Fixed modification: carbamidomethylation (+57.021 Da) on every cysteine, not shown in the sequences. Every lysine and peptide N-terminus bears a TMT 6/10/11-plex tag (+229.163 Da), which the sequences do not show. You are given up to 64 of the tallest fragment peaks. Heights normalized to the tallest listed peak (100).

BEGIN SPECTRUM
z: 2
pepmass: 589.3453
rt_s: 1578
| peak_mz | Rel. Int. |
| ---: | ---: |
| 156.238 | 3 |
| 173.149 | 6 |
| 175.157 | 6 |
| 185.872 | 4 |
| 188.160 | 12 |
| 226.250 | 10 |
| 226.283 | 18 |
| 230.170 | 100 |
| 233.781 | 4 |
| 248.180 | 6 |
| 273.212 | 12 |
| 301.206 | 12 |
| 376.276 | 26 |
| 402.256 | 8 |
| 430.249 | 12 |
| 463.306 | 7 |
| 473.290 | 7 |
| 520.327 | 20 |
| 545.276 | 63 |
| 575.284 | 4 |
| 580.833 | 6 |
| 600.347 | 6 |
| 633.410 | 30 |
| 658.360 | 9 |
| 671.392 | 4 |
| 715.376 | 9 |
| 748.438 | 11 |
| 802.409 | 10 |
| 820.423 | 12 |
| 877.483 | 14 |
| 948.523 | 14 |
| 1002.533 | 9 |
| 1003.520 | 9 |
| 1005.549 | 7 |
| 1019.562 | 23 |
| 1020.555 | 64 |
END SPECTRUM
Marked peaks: 376.28 y1 +K | 463.31 y2 +S | 520.33 y3 +G | 633.41 y4 +L | 748.44 y5 +D | 877.48 y6 +E | 301.21 b1 +A | 430.25 b2 +E | 545.28 b3 +D | 658.36 b4 +L | 715.38 b5 +G | 802.41 b6 +S | 273.21 a1 | 402.26 a2 | 580.83 prec-NH3 2+ | 230.17 cleaved tag
Match: AEDLGSK (0.99)
Calculated mass: 1176.6756 Da
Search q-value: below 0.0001
From protein: Focadhesin (FOCAD, Q5VW36)
Protein's organism: Homo sapiens
Residues whose order the peaks leave open: none

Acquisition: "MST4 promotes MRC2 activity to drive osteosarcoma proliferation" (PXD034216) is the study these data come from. The sample material stems from Homo sapiens. Conditions of this sample: strain: SaOS-2; material: osteosarcoma cells; tmt mix: MST4 overexpression and empty vector control, three replicates each. Protease used: trypsin. The fragmentation method was HCD, and the measurements were made on Orbitrap Fusion.